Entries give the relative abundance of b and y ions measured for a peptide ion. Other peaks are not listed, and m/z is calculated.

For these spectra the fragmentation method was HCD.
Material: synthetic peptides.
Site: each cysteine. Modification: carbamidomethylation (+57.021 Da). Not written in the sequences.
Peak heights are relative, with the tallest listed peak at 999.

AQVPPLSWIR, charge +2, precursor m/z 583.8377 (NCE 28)
175.119	7	y1
200.103	557	b2
288.203	3	y2
299.171	147	b3
386.229	37	y6++
396.224	4	b4
434.756	999	y7++
474.282	6	y3
484.290	42	y8++
561.314	17	y4
606.361	3	b6
674.398	10	y5
693.393	2	b7
771.451	104	y6
868.504	677	y7
967.572	127	y8

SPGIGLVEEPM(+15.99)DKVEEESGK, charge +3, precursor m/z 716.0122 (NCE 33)
147.113	103	y1
185.092	286	b2
204.134	140	y2
242.114	999	b3
291.166	282	y3
355.198	185	b4
412.219	74	b5
420.209	99	y4
453.232	43	y8++
510.746	18	y9++
525.303	69	b6
549.251	104	y5
584.264	19	y10++
632.790	537	y11++
678.294	137	y6
697.311	67	y12++
761.833	114	y13++
777.362	134	y7
811.367	189	y14++
867.909	69	y15++
882.457	55	b9
896.419	374	y16++
905.457	83	y8
928.435	9	b17++
952.961	33	y17++
981.472	97	y18++
1020.484	69	y9
1167.520	19	y10
1264.573	173	y11
1393.615	34	y12
1522.658	35	y13
1621.726	13	y14

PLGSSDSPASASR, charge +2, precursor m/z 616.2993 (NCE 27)
175.119	31	y1
211.144	360	b2
262.151	29	y2
268.166	137	b3
333.188	23	y3
355.198	118	b4
420.220	26	y4
442.230	36	b5
482.720	7	y10++
491.257	8	y5
511.231	19	y11++
557.257	134	b6
567.773	121	y12++
588.310	251	y6
644.289	53	b7
675.342	295	y7
790.369	136	y8
812.378	15	b9
877.401	226	y9
899.411	8	b10
964.433	142	y10
970.448	7	b11
1021.454	999	y11
1134.539	155	y12